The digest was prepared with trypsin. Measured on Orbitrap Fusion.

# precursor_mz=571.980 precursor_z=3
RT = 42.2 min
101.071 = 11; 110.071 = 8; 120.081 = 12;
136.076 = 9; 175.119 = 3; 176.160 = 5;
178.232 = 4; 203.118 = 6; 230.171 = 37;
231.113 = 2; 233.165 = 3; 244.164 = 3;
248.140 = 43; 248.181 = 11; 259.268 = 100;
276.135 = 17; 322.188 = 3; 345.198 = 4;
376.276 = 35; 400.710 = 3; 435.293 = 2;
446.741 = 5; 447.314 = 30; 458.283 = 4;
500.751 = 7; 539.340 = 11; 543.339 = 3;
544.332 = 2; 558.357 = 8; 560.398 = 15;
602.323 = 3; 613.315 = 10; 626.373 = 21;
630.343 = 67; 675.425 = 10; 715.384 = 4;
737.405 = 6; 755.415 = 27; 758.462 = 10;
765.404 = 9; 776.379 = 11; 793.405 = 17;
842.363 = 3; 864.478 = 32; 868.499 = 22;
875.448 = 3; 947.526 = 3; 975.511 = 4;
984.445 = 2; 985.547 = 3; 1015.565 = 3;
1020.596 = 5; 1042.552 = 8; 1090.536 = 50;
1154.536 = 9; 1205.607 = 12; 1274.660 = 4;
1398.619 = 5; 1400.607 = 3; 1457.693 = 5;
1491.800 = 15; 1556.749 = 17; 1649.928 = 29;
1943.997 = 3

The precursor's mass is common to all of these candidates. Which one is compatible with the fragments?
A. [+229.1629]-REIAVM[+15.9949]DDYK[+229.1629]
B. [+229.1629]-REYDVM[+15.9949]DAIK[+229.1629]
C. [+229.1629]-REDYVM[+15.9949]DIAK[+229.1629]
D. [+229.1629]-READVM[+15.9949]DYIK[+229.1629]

C, which is [+229.1629]-REDYVM[+15.9949]DIAK[+229.1629].

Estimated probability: 0.99
Assigned peaks: 630.343 = b3, 1090.536 = b7-CH4SO, 230.171 = tag ion, 376.276 = y1, 447.314 = y2, 793.405 = b4, 560.398 = y3, 776.379 = b4-NH3, 758.462 = y5-CH4SO, 675.425 = y4, 613.315 = b3-NH3, 136.076 = immonium Y, 1154.536 = b7, 446.741 = b5^2, 1020.596 = y7-CH4SO, 975.511 = b6-CH4SO, 1274.660 = b9-CH4SO, 875.448 = b5-NH3